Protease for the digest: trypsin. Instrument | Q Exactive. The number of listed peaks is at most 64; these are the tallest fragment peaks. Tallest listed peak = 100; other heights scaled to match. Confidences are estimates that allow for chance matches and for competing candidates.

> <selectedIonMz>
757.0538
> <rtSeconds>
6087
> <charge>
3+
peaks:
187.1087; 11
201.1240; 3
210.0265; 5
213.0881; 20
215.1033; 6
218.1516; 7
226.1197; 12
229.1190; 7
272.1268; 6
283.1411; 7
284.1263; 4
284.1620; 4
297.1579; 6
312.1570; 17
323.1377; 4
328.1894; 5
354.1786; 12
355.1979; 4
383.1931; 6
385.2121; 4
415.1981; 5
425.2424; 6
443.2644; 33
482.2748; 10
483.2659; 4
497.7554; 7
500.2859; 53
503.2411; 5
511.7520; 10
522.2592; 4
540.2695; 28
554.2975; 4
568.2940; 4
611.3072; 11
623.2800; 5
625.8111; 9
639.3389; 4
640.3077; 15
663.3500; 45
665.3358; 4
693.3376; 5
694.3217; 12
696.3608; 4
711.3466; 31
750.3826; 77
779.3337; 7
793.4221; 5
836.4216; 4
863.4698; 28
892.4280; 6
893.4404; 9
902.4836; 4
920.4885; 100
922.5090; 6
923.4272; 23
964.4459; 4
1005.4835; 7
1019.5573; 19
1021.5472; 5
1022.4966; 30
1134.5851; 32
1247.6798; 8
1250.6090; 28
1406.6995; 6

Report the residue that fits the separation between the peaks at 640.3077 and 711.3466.
The gap amounts to 71.0389; the matching residue is alanine (A) at residue mass 71.0371.

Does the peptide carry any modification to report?
No.

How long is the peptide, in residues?
Residues: 22.

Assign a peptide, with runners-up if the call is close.
- DNKGPQAPDVIDVGLSYGPQAK - 0.99

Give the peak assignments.
y2 = 218.15, y4 = 443.26, y5 = 500.29, y6 = 663.35, y7 = 750.38, y8 = 863.47, y9 = 920.49, y10 = 1019.56, y11 = 1134.59, y12 = 1247.68, b4 = 415.20, b6 = 640.31, b7 = 711.35, b9 = 923.43, b10 = 1022.50, b10^2+ = 511.75, b11^2+ = 568.29, b12 = 1250.61, b12^2+ = 625.81, b14 = 1406.70, y2-NH3 = 201.12, y9-H2O = 902.48, b6-NH3 = 623.28, b7-H2O = 693.34, b7-NH3 = 694.32, b10-NH3^2+ = 503.24, int(DV-CO) = 187.11, int(PD) = 213.09, int(DV) = 215.10, int(PQ) = 226.12, int(ID) = 229.12, int(DVG) = 272.13, int(GPQ) = 283.14, int(APD) = 284.13, int(PQA) = 297.16, int(PDV) = 312.16, int(DVI) = 328.19, int(GPQA) = 354.18, int(APDV) = 383.19, int(IDVG) = 385.21, int(PDVI) = 425.24, int(PDVID) = 540.27, int(PDVIDV) = 639.34

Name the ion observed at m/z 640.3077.
m/z 640.3077 is assigned as b6, that is, the first 6 residues (DNKGPQ), charge 1+.

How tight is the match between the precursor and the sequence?
Error in ppm: +0.4 (calculated m/z 757.0535).

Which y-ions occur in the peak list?
y2, y4, y5, y6, y7, y8, y9, y10, y11 and y12.

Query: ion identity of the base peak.
That peak, m/z 920.4885, is y9: the last 9 residues (GLSYGPQAK), charge 1+.